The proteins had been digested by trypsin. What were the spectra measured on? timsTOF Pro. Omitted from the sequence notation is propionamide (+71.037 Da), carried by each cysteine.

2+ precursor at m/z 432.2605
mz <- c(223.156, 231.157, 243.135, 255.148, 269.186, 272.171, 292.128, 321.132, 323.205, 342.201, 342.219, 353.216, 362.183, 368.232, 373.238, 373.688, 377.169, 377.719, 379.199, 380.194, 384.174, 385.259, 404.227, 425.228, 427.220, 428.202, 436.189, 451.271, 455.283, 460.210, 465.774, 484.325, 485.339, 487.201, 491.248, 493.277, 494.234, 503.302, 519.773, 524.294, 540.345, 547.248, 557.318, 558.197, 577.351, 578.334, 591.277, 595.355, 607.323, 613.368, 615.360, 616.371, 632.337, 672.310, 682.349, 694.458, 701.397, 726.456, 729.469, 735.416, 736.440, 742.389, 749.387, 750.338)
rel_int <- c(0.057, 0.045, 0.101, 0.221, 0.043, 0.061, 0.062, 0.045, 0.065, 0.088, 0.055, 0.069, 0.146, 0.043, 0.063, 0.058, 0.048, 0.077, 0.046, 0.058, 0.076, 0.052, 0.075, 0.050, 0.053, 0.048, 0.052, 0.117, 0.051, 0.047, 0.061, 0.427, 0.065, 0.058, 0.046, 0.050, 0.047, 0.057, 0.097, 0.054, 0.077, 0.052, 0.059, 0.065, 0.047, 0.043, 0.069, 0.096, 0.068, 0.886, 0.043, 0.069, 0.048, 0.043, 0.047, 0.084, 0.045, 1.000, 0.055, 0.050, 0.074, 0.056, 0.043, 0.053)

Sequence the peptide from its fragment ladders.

The precursor m/z of 432.2605 at charge 2+ translates to a neutral mass of 862.506 Da.

From the C-terminus, the y series, with water plus one proton (19.018) as its origin:
y2 272.171: +253.153 = maybe P + R; order not shown
y3 385.259: +113.088 = L/I
y4 484.325: +99.066 = V
y5 613.368: +129.043 = E
y6 726.456: +113.088 = L/I
End of the y ladder to MH+: 137.06 = H

These steps get as far as HLEVL{253.153}, leaving the gaps open. Read L as L or I.

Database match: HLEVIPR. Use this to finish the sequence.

253.153 = PR (calculated 253.154)
Whole peptide: calculated 862.502 Da, measured 862.506.

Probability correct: 99%
Identified fragments:
223.156	a2
243.135	int. LE
255.148	y2-NH3
272.171	y2
342.201	int. LEV
362.183	b3-H2O
368.232	y3-NH3
380.194	b3
385.259	y3
484.325	y4
595.355	y5-H2O
613.368	y5
726.456	y6